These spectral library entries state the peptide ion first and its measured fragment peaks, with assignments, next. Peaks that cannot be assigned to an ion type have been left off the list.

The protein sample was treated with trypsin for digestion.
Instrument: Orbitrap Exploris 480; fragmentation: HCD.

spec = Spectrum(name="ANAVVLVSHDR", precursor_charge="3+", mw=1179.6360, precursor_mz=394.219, mz=[110.071, 143.118, 158.093, 169.061, 171.113, 171.149, 175.119, 185.165, 186.087, 199.145, 213.160, 240.100, 257.125, 257.623, 270.180, 285.157, 290.146, 307.156, 339.165, 363.698, 413.233, 427.206, 462.769, 498.286, 514.237, 613.305, 726.390, 825.456], intensity=[7, 26, 21, 36, 30, 24, 37, 47, 68, 14, 40, 7, 14, 9, 18, 11, 7, 16, 7, 37, 39, 14, 10, 9, 82, 100, 72, 38], assignment=["immonium H", "internal-AV-28", "a2", "b2-17", "internal-AV", "internal-VV-28", "y1", "internal-VL-28", "b2", "internal-VV", "internal-VL", "b3-17", "b3", "y4^2+", "internal-AVV", "internal-NAV", "y2", "y5^2+", "b4-17", "y6^2+", "y7^2+", "y3", "y8^2+", "y9^2+", "y4", "y5", "y6", "y7"])
Probability: 99%

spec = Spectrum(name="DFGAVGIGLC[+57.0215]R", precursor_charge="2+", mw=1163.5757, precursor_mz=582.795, mz=[120.081, 171.113, 175.119, 228.134, 235.107, 263.102, 276.134, 285.157, 302.114, 320.124, 335.152, 363.166, 373.151, 391.161, 448.235, 462.235, 490.228, 505.255, 618.337, 675.360, 774.429, 845.466, 902.487], intensity=[34, 2, 6, 9, 54, 21, 3, 3, 3, 28, 4, 16, 3, 20, 3, 7, 4, 33, 12, 100, 57, 12, 50], assignment=["immonium F", "internal-AV", "y1", "internal-GAV", "a2", "b2", "internal-FGA", "internal-GAVG", "b3-18", "b3", "y2", "a4", "b4-18", "b4", "y3", "a5", "b5", "y4", "y5", "y6", "y7", "y8", "y9"])
Probability: 99%

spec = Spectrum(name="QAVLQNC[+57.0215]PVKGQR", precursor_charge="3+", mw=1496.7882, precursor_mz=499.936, mz=[101.071, 133.043, 172.108, 175.119, 182.093, 200.103, 303.174, 342.710, 360.199, 422.726, 479.748, 493.933, 535.265, 600.319, 649.854, 684.416, 844.438, 958.493], intensity=[37, 13, 16, 50, 14, 14, 19, 11, 21, 11, 21, 100, 48, 56, 29, 44, 13, 17], assignment=["a1", "immonium C(cam)", "a2", "y1", "b2-18", "b2", "y2", "y6^2+", "y3", "y7^2+", "y8^2+", "precursor-18^3+", "y9-17^2+", "y10^2+", "y11^2+", "y6", "y7", "y8"])
Probability: 99%

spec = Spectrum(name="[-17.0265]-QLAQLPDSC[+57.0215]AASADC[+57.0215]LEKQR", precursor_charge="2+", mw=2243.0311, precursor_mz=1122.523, mz=[101.071, 175.119, 200.103, 268.165, 296.160, 303.177, 313.187, 396.224, 424.219, 431.271, 460.149, 509.310, 531.186, 537.303, 560.315, 602.222, 748.334, 833.428, 854.374, 910.918, 948.460, 966.440, 974.940, 1010.460, 1019.492, 1106.524, 1177.561, 1248.597, 1408.627, 1495.664, 1610.702, 1690.707, 1707.750, 1820.823], intensity=[11, 13, 31, 6, 18, 9, 22, 14, 93, 13, 5, 7, 7, 36, 7, 9, 31, 24, 99, 32, 13, 5, 6, 6, 14, 27, 19, 15, 11, 16, 6, 5, 100, 4], assignment=["immonium Q", "y1", "internal-AQ", "a3", "b3", "y2", "internal-LAQ", "a4", "b4", "y3", "internal-PDSC[+57.0215]", "a5", "internal-PDSC[+57.0215]A", "b5", "y4", "internal-PDSC[+57.0215]AA", "y13^2+", "y6", "y15^2+", "y16^2+", "y7", "y17-17^2+", "y17^2+", "y18^2+", "y8", "y9", "y10", "y11", "y12", "y13", "y14", "y15-17", "y15", "y16"])
Probability: 99%